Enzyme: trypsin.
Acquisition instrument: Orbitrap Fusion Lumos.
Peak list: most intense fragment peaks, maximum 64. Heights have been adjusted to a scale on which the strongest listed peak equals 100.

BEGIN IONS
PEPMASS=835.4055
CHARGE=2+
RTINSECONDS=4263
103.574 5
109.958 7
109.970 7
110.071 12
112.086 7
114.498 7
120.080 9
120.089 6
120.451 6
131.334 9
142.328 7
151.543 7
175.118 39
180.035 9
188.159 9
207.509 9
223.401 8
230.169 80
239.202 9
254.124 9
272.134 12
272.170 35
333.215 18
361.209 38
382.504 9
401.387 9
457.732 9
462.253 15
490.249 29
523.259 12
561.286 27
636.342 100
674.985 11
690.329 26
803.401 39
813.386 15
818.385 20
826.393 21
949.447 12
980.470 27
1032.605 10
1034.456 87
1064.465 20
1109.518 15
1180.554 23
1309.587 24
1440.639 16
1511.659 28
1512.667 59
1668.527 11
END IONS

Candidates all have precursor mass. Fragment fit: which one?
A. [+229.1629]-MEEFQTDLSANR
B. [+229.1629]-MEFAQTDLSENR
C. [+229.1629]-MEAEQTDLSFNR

Best fit: C

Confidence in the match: confident
Peaks accounted for: 636.342 = y5, 1034.456 = b7, 230.169 = intact tag, 175.118 = y1, 361.209 = b1, 490.249 = b2, 980.470 = y8, 561.286 = b3, 690.329 = b4, 1309.587 = y11, 1180.554 = y10, 826.393 = p-H2O++, 818.385 = b5, 333.215 = a1, 1109.518 = y9, 462.253 = a2, 272.134 = y2-NH3, 523.259 = y4, 120.080 = immonium F, 112.086 = immonium R-NH3